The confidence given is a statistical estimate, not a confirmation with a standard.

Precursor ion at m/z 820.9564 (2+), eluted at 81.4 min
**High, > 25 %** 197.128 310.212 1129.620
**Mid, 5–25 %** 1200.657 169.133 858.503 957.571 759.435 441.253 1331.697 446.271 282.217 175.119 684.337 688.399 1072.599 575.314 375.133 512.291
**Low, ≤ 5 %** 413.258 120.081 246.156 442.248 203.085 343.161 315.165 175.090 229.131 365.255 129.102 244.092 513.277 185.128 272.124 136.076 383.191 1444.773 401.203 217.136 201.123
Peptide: (+26)-LGIMAGDVVAIESLAR - 90%
Modifications: an acetaldehyde adduct on the N-terminus
Theoretical neutral mass: 1639.8967 Da
Explained intensity: 95%
Bonds covered: 13 of 15
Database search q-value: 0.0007
Source protein: Uncharacterized protein (TDE_2439, Q73JP3)
Organism: Treponema denticola
Order not shown by the fragments: L1-G2, S13-L14
Fragment annotation: a2 at 169.133, int MA-CO at 175.090, y1 at 175.119, int AI at 185.128, b2 at 197.128, int SL at 201.123, int MA at 203.085, y2-NH3 at 229.131, int AGD at 244.092, y2 at 246.156, int GDV at 272.124, a3 at 282.217, b3 at 310.212, int AGDV at 343.161, int MAGD at 375.133, int AIES at 401.203, a4 at 413.258, b4 at 441.253, y4 at 446.271, b5 at 512.291, y5 at 575.314, b7 at 684.337, y6 at 688.399, y7 at 759.435, y8 at 858.503, y9 at 957.571, y10 at 1072.599, y11 at 1129.620, y12 at 1200.657, y13 at 1331.697, y14 at 1444.773

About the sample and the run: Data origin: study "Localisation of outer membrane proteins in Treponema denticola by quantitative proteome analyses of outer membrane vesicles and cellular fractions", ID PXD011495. Organism: Treponema denticola ATCC 35405. The sample: strain: ATCC 35405. Digestion was done with trypsin. Instrument = Q Exactive.